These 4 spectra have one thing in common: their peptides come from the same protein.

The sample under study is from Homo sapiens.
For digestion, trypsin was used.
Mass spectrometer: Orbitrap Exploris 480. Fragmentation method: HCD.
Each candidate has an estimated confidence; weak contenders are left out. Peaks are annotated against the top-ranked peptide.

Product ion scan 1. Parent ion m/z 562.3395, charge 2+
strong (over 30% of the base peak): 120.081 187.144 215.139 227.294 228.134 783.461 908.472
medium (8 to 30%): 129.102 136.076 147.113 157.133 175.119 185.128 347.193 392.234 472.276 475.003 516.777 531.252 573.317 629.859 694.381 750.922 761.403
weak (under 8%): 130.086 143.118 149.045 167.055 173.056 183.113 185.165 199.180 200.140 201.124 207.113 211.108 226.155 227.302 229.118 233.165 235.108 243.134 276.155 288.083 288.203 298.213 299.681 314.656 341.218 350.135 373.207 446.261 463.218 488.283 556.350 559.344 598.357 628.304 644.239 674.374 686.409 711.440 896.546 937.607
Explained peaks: 147.11 = y(1) +K | 472.28 = y(4) +PEV | 686.41 = y(6) +TL | 783.46 = y(7) +P | 392.23 = y(7)++ | 896.55 = y(8) +L | 228.13 = b(2) +LN | 341.22 = b(3) +L | 129.10 = y(1)-H2O | 130.09 = y(1)-NH3 | 211.11 = b(2)-NH3 | 200.14 = a(2)
Match: LNLPTLPEVK, probability 98%

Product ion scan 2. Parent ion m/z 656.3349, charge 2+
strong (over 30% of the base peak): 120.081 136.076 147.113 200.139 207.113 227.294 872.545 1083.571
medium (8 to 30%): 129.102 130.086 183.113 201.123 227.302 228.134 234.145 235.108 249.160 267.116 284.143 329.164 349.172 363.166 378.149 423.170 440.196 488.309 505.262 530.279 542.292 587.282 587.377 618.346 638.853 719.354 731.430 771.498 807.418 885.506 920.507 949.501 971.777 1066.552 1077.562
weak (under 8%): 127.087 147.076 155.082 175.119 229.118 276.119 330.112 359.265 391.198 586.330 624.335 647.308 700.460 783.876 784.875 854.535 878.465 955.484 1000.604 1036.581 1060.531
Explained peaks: 147.11 = y(1) +K | 234.15 = y(2) +S | 349.17 = y(3) +D | 505.26 = y(5) +GV | 618.35 = y(6) +L | 731.43 = y(7) +I | 878.47 = y(8) +M(ox) | 949.50 = y(9) +A | 1077.56 = y(10) +Q | 235.11 = b(2) +AY | 363.17 = b(3) +Q | 129.10 = y(1)-H2O | 130.09 = y(1)-NH3 | 885.51 = y(9)-CH4SO | 530.28 = y(10)-H2O++ | 207.11 = a(2) | 624.34 = precursor-CH4SO++ | 136.08 = imm Y
Match: AYQAM(ox)ILGVDSK, probability 99%

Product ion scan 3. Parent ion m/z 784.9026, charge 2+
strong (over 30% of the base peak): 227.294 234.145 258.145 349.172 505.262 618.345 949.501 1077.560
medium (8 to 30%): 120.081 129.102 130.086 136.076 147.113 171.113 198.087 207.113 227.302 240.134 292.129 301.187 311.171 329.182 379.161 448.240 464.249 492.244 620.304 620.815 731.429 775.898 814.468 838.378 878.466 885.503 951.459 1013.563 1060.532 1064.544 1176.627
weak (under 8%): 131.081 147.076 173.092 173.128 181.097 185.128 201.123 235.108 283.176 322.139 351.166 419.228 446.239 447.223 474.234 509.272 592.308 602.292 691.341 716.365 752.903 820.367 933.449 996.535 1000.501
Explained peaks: 147.11 = y(1) +K | 234.15 = y(2) +S | 349.17 = y(3) +D | 448.24 = y(4) +V | 505.26 = y(5) +G | 618.35 = y(6) +L | 731.43 = y(7) +I | 878.47 = y(8) +M(ox) | 949.50 = y(9) +A | 1077.56 = y(10) +Q | 620.82 = y(11)++ +Y | 171.11 = b(2) +LG | 258.15 = b(3) +S | 329.18 = b(4) +A | 492.24 = b(5) +Y | 620.30 = b(6) +Q | 691.34 = b(7) +A | 838.38 = b(8) +M(ox) | 951.46 = b(9) +I | 1064.54 = b(10) +L | 129.10 = y(1)-H2O | 130.09 = y(1)-NH3 | 814.47 = y(8)-CH4SO | 885.50 = y(9)-CH4SO | 1013.56 = y(10)-CH4SO | 1060.53 = y(10)-NH3 | 1176.63 = y(11)-CH4SO | 240.13 = b(3)-H2O | 311.17 = b(4)-H2O | 474.23 = b(5)-H2O | 602.29 = b(6)-H2O | 820.37 = b(8)-H2O | 933.45 = b(9)-H2O | 301.19 = a(4) | 464.25 = a(5) | 592.31 = a(6) | 752.90 = precursor-CH4SO++ | 775.90 = precursor-H2O++ | 207.11 = internal AY-CO | 235.11 = internal AY | 292.13 = internal YQ | 322.14 = internal SAY | 379.16 = internal GSAY | 136.08 = imm Y
Match: LGSAYQAM(ox)ILGVDSK, probability 99%

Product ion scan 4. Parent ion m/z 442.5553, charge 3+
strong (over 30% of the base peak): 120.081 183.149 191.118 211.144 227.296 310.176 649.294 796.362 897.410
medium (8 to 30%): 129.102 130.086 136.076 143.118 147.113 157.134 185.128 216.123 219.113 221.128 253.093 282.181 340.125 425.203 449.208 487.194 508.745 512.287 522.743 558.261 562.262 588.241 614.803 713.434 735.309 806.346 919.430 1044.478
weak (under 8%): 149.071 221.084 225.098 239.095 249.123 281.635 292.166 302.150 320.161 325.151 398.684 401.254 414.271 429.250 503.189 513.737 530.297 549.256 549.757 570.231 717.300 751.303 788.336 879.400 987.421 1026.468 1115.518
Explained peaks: 147.11 = y(1) +K | 310.18 = y(2) +Y | 425.20 = y(3) +D | 562.26 = y(4) +H | 281.64 = y(4)++ | 649.29 = y(5) +S | 325.15 = y(5)++ | 796.36 = y(6) +F | 398.68 = y(6)++ | 897.41 = y(7) +T | 449.21 = y(7)++ | 1044.48 = y(8) +F | 522.74 = y(8)++ | 1115.52 = y(9) +A | 558.26 = y(9)++ | 614.80 = y(10)++ +L | 211.14 = b(2) +PL | 282.18 = b(3) +A | 429.25 = b(4) +F | 530.30 = b(5) +T | 508.75 = b(9)++ | 129.10 = y(1)-H2O | 130.09 = y(1)-NH3 | 292.17 = y(2)-H2O | 879.40 = y(7)-H2O | 1026.47 = y(8)-H2O | 513.74 = y(8)-H2O++ | 549.26 = y(9)-H2O++ | 512.29 = b(5)-H2O | 183.15 = a(2) | 401.25 = a(4) | 157.13 = internal LA-CO | 185.13 = internal LA | 191.12 = internal AF-CO | 219.11 = internal AF | 221.13 = internal FT-CO | 225.10 = internal SH | 249.12 = internal FT | 253.09 = internal HD | 302.15 = internal AFT-H2O | 320.16 = internal AFT | 340.13 = internal SHD | 487.19 = internal FSHD | 503.19 = internal SHDY | 120.08 = imm F | 136.08 = imm Y | 549.76 = y(9)-H2O++ isotope
Match: PLAFTFSHDYK, probability 99%

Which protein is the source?
Apolipoprotein B-100 (APOB, P04114).